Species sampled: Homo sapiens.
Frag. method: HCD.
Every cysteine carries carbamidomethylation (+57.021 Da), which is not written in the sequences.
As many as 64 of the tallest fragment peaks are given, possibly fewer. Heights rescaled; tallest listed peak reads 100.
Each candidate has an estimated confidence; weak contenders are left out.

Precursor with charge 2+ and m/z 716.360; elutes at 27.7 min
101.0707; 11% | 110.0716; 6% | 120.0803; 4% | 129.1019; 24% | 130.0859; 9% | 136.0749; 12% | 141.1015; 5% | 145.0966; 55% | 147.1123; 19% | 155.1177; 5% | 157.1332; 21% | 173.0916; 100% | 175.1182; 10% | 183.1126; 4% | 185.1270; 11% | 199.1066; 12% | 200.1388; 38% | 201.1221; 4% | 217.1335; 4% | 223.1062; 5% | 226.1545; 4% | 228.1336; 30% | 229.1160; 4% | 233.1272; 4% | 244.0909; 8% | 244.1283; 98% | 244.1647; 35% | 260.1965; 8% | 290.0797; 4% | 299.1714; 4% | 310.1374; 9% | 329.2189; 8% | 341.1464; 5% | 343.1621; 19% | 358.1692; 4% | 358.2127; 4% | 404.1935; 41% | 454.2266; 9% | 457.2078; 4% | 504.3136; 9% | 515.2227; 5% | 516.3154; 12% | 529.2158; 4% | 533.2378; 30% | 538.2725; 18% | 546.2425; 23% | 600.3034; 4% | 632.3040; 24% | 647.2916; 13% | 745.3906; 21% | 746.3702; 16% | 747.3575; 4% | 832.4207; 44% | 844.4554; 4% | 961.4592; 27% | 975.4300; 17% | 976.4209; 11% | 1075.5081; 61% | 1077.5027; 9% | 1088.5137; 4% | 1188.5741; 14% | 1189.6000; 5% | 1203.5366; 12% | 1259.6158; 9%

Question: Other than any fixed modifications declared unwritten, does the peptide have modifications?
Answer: Modifications to report: none.

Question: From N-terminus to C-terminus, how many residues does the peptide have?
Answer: 13 residues long.

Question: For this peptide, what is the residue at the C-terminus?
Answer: The residue is lysine (K).

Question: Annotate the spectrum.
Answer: 147.11 y1+, 244.16 y2+, 404.19 y3+, 533.24 y4+, 632.30 y5+, 745.39 y6+, 832.42 y7+, 961.46 y8+, 1075.51 y9+, 1259.62 y11+, 173.09 b2+, 244.13 b3+, 600.30 b6+, 129.10 y1-H2O+, 130.09 y1-NH3+, 226.15 y2-H2O+, 515.22 y4-H2O+, 454.23 b5-NH3+, 145.10 a2+, 157.13 AL-CO internal, 183.11 SL-H2O internal, 185.13 AL internal, 200.14 LN-CO internal, 201.12 SL internal, 228.13 LN internal, 229.12 VE internal, 244.09 NE internal, 290.08 EC internal, 299.17 ALN internal

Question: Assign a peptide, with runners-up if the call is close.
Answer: {"TAALNESLVECPK": "99%"}

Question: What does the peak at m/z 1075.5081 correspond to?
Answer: The ion at m/z 1075.5081 is y9+, corresponding to the last 9 residues (NESLVECPK), charge 1+.